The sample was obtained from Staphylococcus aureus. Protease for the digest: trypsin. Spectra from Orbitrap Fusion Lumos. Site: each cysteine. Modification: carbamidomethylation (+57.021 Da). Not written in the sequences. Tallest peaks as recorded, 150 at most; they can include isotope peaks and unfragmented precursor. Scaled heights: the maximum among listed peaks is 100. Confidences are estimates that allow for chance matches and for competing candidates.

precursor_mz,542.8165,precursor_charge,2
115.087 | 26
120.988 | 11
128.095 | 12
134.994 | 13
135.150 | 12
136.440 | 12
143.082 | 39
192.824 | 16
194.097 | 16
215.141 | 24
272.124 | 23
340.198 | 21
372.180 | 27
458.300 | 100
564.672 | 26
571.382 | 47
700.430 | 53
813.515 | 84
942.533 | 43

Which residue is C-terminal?
K = lysine.

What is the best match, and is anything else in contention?
AAELELPLTK (very high)

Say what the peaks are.
a2 (115.087); b2 (143.082); internal LT (215.141); b3 (272.124); internal ELE (372.180); y4 (458.300); y5 (571.382); y6 (700.430); y7 (813.515)

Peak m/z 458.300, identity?
m/z: 458.300 | Ion: y4 | Description: the last 4 residues (PLTK), charge 1+